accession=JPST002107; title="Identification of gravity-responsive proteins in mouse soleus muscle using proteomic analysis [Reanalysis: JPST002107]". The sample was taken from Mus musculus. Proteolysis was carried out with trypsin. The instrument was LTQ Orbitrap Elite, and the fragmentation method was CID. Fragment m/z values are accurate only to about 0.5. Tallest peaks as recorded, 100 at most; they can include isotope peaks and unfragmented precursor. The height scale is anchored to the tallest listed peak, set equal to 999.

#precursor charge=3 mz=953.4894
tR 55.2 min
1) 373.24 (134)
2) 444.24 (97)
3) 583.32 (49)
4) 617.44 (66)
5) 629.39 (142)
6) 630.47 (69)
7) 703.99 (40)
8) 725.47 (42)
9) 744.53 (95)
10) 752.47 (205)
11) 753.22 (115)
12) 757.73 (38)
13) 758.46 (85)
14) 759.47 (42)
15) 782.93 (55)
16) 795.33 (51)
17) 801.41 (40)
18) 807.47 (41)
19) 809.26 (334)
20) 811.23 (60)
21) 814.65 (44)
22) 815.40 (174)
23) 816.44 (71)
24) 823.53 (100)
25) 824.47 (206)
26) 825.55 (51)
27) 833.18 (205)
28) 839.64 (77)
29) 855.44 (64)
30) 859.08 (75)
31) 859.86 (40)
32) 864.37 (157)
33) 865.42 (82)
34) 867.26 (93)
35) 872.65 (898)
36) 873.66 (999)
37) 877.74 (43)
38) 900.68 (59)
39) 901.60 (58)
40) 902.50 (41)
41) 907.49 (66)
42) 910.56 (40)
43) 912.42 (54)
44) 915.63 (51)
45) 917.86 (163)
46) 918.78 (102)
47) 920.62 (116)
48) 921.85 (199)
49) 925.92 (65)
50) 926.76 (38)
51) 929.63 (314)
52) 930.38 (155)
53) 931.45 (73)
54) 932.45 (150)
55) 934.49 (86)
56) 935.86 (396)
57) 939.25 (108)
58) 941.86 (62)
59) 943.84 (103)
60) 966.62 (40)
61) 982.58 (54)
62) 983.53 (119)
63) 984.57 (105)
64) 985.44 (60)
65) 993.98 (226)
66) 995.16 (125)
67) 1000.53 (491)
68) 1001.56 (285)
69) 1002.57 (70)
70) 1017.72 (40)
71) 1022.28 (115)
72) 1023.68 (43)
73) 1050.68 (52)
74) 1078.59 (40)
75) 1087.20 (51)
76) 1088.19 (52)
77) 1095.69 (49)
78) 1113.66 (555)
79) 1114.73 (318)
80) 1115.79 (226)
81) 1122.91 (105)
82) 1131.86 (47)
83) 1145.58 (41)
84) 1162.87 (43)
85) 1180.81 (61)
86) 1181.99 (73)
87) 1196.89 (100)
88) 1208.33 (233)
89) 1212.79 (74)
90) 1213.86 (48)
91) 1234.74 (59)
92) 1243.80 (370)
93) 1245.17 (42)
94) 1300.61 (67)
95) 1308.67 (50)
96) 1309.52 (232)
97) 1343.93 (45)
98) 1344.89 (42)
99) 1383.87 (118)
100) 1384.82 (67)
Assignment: AGIPKEEVKEVYMGNVIQGGEGQAPTR selected as M+1 [40%]; alternatively AGIPKEEVKEVYMGN[+0.9840]VIQGGEGQAPTR [30%]; alternatively anything else [30%]
Either deamidation, or the instrument picked a heavier isotope.
Precursor neutral mass: 2857.446 Da (M+1 peak)
Explained peaks for the first candidate: 373.24 y3+, 444.24 y4+, 629.39 y6+, 630.47 y6+ isotope, 725.47 b7+, 758.46 y7+, 759.47 y7+ isotope, 807.47 b8-NH3+, 815.40 y8+, 816.44 y8+ isotope, 823.53 b15++, 824.47 b8+, 825.55 b8+ isotope, 839.64 y16++, 855.44 y9-NH3+, 872.65 y9+ or b16++, 920.62 b17-H2O++, 929.63 b17++, 934.49 b9-H2O+, 982.58 y10-H2O+, 983.53 y10-NH3+, 993.98 b18++, 1000.53 y10+, 1001.56 y10+ isotope, 1017.72 y19++, 1022.28 b19++, 1050.68 b20++, 1095.69 y11-H2O+, 1113.66 y11+, 1114.73 y11+ isotope, 1180.81 b11+, 1212.79 y12+, 1213.86 y12+ isotope, 1383.87 y14+, 1384.82 y14+ isotope